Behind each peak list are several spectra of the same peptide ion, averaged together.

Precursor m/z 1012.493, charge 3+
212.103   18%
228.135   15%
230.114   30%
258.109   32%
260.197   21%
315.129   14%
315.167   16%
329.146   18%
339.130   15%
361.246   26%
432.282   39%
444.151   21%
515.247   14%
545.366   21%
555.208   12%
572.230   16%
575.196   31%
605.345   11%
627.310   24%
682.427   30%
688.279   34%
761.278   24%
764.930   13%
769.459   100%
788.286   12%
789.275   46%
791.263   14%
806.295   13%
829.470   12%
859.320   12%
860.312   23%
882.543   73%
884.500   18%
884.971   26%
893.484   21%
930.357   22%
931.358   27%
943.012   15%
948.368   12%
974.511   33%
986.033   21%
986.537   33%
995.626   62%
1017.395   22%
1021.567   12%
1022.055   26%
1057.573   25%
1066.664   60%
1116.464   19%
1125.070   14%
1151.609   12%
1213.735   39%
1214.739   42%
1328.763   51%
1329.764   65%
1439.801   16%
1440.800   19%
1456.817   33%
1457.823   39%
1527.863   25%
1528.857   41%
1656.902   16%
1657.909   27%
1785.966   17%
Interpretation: QTGC[Carbamidomethyl]AMLC[Carbamidomethyl]AASVQ[Deamidated]EAQDFALISHIATLK
Estimated confidence: tentative
Competing matches: QTGC[Carbamidomethyl]AMLC[Carbamidomethyl]AASVQEAQ[Deamidated]DFALISHIATLK (tentative)
Identified fragments (top candidate): b2-H2O 212.103, b2 230.114, y2 260.197, int. AQD 315.129, int. EAQ 329.146, y3 361.246, y4 432.282, y5 545.366, y6 682.427, y7 769.459, y8 882.543, y16-NH3++ 884.971, y16++ 893.484, y17++ 943.012, y18++ 986.537, y9 995.626, y19++ 1022.055, y20++ 1057.573, y10 1066.664, y11 1213.735, y11 13C 1214.739, y12 1328.763, y12 13C 1329.764, y13-NH3 1439.801, y13-NH3 13C 1440.800, y13 1456.817, y13 13C 1457.823, y14 1527.863, y14 13C 1528.857, y15 1656.902, y15 13C 1657.909, y16 1785.966

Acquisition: Sample origin: Escherichia coli. Spectra were acquired by HCD fragmentation.